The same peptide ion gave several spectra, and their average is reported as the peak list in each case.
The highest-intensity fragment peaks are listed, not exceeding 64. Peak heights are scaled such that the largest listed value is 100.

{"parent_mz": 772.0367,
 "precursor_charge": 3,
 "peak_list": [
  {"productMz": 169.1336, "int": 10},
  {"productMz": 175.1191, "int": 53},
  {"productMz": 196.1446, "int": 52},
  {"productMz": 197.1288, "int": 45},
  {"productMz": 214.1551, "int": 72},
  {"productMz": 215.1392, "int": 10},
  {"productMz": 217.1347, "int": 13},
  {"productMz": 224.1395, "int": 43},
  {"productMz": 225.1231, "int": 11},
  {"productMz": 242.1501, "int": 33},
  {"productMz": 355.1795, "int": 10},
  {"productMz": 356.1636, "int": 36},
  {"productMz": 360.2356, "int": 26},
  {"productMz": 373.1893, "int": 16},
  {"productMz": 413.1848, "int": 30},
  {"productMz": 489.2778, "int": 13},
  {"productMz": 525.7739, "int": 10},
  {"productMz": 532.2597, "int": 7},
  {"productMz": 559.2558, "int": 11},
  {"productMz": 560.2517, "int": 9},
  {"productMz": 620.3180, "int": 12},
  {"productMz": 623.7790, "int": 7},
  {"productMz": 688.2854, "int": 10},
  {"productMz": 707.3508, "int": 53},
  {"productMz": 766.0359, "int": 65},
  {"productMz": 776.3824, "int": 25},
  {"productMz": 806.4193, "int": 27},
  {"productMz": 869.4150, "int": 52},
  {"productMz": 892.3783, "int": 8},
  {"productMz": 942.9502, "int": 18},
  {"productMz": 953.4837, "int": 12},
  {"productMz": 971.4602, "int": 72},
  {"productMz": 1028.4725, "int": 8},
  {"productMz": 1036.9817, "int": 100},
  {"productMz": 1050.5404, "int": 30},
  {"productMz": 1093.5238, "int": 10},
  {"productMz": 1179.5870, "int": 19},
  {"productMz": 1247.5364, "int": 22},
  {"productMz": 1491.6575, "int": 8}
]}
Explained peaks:
| m/z | ion |
|---|---|
| 175.1191 | y1+ |
| 214.1551 | a2+ |
| 224.1395 | b2-H2O+ |
| 225.1231 | b2-NH3+ |
| 242.1501 | b2+ |
| 355.1795 | b3-H2O+ |
| 356.1636 | b3-NH3+ |
| 360.2356 | y3+ |
| 373.1893 | b3+ |
| 413.1848 | b4-NH3+ |
| 489.2778 | y4+ |
| 525.7739 | y9++ |
| 560.2517 | b5-NH3+ |
| 620.3180 | y5+ |
| 623.7790 | b11-H2O++ |
| 707.3508 | y6+ |
| 766.0359 | precursor-H2O+++ |
| 776.3824 | y13++ |
| 806.4193 | y7+ |
| 869.4150 | y15++ |
| 942.9502 | y16++ |
| 953.4837 | y8+ |
| 971.4602 | y17++ |
| 1028.4725 | y18-NH3++ |
| 1036.9817 | y18++ |
| 1050.5404 | y9+ |
| 1093.5238 | y19++ |
| 1179.5870 | y10+ |
| 1247.5364 | b11-NH3+ |
| 1491.6575 | b13-NH3+ |
Best candidate: QLMGFGETRDEPFVSMEGKR [99%]
Modifications: none
Formula: C99H156N28O32S2
Theoretical neutral mass: 2313.0882 Da
Backbone bonds with an ion: 15 of 19
From protein: Glutamate synthase [NADPH] small chain (gltD, P09832)
Taxon: Escherichia coli
Order not fixed by the main ion series: G6-E7, T8-D10, G18-K19

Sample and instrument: The sample material stems from Escherichia coli. For these spectra the fragmentation method was HCD.